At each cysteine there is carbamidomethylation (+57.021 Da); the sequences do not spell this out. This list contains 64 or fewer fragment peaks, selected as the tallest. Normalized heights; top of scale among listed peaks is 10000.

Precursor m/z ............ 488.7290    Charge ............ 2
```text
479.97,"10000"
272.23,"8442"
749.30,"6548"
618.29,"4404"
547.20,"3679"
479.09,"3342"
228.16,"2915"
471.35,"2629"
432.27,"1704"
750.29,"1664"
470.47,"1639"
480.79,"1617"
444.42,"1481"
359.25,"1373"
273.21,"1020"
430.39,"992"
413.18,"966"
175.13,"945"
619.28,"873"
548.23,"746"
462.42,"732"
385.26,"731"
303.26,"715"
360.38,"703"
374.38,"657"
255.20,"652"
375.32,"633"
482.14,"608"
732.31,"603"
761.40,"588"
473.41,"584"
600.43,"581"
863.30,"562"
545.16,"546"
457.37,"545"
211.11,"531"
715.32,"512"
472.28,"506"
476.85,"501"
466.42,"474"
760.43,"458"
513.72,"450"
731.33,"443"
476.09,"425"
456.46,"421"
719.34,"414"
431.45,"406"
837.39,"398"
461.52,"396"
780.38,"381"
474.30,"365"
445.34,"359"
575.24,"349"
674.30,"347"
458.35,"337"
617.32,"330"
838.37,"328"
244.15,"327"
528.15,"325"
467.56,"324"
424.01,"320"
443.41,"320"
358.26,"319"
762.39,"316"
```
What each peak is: 175.13 is y1; 211.11 is b2-NH3; 228.16 is b2; 303.26 is y2; 359.25 is b3; 413.18 is b4-NH3; 430.39 is b4; 432.27 is y3; 479.97 is p-H2O++; 528.15 is b5-NH3; 545.16 is b5; 547.20 is y4; 548.23 is y4 13C; 618.29 is y5; 619.28 is y5 13C; 674.30 is b6; 731.33 is y6-H2O; 732.31 is y6-NH3; 749.30 is y6; 750.29 is y6 13C; 863.30 is y7
Best match: LNMADEQR, 0.99
PTMs: none; Elemental formula: C38H65N13O15S; Theoretical neutral mass: 975.4444 Da; Mass error: -1.0 ppm; Matched intensity: 53%; Backbone bonds with an ion: 7 of 7; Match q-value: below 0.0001; Measured neutral mass: 975.443 Da; Order not fixed by the main ion series: none

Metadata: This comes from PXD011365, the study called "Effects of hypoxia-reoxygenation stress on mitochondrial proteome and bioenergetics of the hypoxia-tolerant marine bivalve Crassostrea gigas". This sample is of Magallana gigas origin. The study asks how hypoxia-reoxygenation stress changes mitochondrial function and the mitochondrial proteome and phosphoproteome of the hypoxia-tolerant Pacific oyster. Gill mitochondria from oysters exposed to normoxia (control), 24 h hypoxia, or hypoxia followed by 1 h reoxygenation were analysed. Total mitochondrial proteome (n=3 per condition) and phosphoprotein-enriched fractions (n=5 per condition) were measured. Experimental condition: material: gill mitochondria; extract: phosphoprotein-enriched mitochondrial proteins. Proteolysis was carried out with trypsin. Fragments were measured at unit resolution, so match them within 0.5 m/z.